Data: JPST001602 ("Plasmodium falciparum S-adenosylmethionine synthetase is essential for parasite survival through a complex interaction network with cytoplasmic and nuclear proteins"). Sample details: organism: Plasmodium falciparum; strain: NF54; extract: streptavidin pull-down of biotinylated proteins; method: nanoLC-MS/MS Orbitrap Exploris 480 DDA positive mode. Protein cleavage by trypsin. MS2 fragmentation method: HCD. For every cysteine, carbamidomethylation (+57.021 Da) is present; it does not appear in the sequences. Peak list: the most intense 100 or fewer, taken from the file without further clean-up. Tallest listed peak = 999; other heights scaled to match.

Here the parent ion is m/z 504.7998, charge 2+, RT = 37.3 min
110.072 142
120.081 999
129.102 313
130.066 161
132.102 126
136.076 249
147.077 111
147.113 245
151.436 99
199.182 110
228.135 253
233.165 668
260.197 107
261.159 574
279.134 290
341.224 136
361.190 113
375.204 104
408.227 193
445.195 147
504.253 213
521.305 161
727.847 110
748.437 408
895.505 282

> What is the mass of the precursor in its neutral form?
Neutral mass = 2 × (m/z − 1.00728) = 1007.585 Da.

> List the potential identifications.
1) IFLNIFNK (prob. 98%)

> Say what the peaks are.
120.08 [immonium F], 233.17 [a2+], 261.16 [b2+], 748.44 [b6+], 129.10 [y1-H2O+], 895.51 [y7+], 228.14 [internal LN], 147.11 [y1+], 408.23 [y3+], 521.31 [y4+], 375.20 [internal FLN]